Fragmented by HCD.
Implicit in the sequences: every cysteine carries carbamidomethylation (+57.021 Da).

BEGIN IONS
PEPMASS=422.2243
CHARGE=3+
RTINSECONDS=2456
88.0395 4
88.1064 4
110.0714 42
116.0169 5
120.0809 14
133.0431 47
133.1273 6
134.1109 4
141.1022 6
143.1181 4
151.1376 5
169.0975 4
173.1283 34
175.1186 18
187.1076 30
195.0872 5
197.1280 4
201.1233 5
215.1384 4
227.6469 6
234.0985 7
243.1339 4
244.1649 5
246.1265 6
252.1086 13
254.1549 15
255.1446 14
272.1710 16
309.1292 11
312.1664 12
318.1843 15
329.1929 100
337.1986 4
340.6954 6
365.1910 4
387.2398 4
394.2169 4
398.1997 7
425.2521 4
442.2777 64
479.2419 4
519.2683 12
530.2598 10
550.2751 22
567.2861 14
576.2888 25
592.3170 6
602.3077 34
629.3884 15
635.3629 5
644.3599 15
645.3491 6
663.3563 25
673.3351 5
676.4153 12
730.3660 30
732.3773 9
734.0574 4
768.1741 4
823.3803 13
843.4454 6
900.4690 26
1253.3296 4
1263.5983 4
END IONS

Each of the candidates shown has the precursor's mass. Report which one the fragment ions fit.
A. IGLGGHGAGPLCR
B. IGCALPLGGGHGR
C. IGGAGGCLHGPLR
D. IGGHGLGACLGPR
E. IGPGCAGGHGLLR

The answer is D, IGGHGLGACLGPR. Count the b and y ions that match: 7 for A, 2 for B, 5 for C, 15 for D and 2 for E.

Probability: 99%
Explained peaks: 329.1929 y3, 442.2777 y4, 133.0431 imm. C(cam), 110.0714 imm. H, 602.3077 y5, 730.3660 y7, 900.4690 y9, 576.2888 y12++, 663.3563 b8, 175.1186 y1, 272.1710 y2, 255.1446 y2-NH3, 823.3803 b9, 252.1086 int GGH, 519.2683 y10++, 312.1664 y3-NH3, 309.1292 int GGHG, 843.4454 y8, 592.3170 b7, 645.3491 b8-H2O, 195.0872 int GH, 635.3629 a8, 673.3351 y6, 425.2521 y4-NH3, 337.1986 a4, 365.1910 b4, 143.1181 a2